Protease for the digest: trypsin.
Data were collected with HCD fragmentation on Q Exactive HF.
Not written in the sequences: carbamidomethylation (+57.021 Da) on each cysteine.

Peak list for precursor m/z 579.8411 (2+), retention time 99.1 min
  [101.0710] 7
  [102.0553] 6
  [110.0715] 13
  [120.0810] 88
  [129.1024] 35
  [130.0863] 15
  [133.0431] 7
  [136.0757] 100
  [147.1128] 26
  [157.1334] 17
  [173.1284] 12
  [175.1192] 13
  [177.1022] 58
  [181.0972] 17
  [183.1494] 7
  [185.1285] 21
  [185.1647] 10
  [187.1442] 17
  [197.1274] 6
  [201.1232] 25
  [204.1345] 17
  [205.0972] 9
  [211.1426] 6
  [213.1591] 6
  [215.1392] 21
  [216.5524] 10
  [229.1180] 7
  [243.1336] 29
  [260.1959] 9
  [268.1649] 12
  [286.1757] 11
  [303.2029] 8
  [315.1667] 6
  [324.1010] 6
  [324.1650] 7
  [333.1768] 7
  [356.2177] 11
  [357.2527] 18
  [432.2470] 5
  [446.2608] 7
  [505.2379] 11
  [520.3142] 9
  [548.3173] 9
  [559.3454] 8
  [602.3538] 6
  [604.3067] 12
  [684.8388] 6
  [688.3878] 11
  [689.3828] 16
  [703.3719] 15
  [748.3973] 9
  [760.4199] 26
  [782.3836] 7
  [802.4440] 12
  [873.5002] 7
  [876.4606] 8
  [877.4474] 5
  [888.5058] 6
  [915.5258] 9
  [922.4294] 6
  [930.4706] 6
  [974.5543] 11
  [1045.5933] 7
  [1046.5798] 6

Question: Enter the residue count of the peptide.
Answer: 12 residues in total.

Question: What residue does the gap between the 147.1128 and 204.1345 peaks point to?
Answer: The interval measures 57.0217 and matches glycine (G), residue mass 57.0215.

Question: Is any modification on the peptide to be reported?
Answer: None to report.

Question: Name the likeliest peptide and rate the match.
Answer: IATLASGLEVGK - very strong

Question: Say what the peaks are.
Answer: y1 147.11 | y2 204.13 | y3 303.20 | y4 432.25 | y6 602.35 | y7 689.38 | y8 760.42 | y9 873.50 | y10 974.55 | y11 1045.59 | b2 185.13 | b3 286.18 | y1-H2O 129.10 | y1-NH3 130.09 | b3-H2O 268.16 | a2 157.13 | imm(E) 102.06

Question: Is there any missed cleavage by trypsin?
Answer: There are none.

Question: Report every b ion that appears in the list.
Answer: b2 and b3.

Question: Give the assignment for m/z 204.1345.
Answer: m/z 204.1345 is assigned as y2, that is, the last 2 residues (GK), charge 1+.

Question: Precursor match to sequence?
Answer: With a calculated m/z of 579.8401, the error comes to +1.8 ppm.